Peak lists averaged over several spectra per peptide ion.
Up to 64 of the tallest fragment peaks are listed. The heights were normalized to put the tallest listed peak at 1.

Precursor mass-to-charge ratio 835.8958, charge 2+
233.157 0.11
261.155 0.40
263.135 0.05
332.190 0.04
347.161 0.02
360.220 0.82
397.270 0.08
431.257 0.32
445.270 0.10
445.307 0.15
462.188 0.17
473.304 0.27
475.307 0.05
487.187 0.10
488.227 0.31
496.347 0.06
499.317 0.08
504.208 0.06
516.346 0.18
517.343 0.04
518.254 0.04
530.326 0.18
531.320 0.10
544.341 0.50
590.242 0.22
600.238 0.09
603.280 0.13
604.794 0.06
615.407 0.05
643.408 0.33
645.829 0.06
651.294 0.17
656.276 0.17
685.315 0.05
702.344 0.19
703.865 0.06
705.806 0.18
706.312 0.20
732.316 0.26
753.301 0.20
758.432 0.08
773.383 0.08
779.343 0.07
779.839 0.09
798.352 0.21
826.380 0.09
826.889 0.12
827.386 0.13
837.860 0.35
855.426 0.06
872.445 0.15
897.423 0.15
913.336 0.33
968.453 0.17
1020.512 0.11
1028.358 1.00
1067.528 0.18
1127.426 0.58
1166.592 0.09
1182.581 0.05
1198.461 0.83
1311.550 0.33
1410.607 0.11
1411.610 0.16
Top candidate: LFVIAVDC[Carbamidomethyl]YQDDGR, 0.99
Bond coverage: 11 of 13; Protein match: Sucrose-phosphate synthase (SPS, P31927); Protein's organism: Zea mays; Order not fixed by the main ion series: D12-R14
Assignments: 261.155 -> b2, 347.161 -> y3, 360.220 -> b3, 431.257 -> int FVIA, 445.307 -> a4, 462.188 -> y4, 473.304 -> b4, 516.346 -> a5, 517.343 -> a5 13C, 544.341 -> b5, 590.242 -> y5, 615.407 -> a6, 643.408 -> b6, 656.276 -> y11++, 705.806 -> y12++, 706.312 -> y12++ 13C, 753.301 -> y6, 758.432 -> b7, 779.343 -> y13++, 779.839 -> y13++ 13C, 913.336 -> y7, 1028.358 -> y8, 1127.426 -> y9, 1198.461 -> y10, 1311.550 -> y11, 1410.607 -> y12, 1411.610 -> y12 13C

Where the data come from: The sample material stems from Zea mays. Which fragmentation method? CID.